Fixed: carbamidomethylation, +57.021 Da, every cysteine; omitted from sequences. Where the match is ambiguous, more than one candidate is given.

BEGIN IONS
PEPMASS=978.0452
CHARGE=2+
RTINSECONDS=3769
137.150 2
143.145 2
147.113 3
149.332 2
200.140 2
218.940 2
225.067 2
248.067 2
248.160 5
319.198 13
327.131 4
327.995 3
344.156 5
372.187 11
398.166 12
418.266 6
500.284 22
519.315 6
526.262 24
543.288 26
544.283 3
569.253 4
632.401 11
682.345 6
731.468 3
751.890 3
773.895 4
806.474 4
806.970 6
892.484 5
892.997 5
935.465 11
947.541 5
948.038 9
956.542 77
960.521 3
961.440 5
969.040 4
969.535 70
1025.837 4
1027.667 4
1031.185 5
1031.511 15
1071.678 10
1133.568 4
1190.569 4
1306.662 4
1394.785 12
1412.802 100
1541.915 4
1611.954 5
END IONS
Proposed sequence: [Carbamyl]-KGDAKPEDNLLVLTVATK
How sure: very strong
Chemical formula: C85H147N23O29; Backbone bonds with an ion: 10 of 17; Protein: Procollagen-lysine,2-oxoglutarate 5-dioxygenase 1 (PLOD1, Q02809); Residues: 19-36; Order not shown by the fragments: K1-D3, A4-K5, P6-D8, N9-L11
Annotation: 147.11: y1, 200.14: internal-AK, 248.16: y2, 319.20: y3, 327.13: b3-NH3, 344.16: b3, 372.19: internal-GDAK, 398.17: b4-NH3, 418.27: y4, 519.32: y5, 526.26: b5-NH3, 543.29: b5, 632.40: y6, 682.35: internal-PEDNLL, 731.47: y7, 806.47: y15(2+), 806.97: y15(2+) iso1, 969.04: parent-H2O(2+), 969.54: parent-NH3(2+), 1071.68: y10, 1306.66: b12-NH3, 1394.79: y13-H2O, 1412.80: y13

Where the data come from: Organism(s): Homo sapiens. Experimental condition: strain: U2OS; treatment: untreated; time: 0 h; extract: His10-SUMO-2 conjugate purification (denaturing). Fragmentation used: HCD.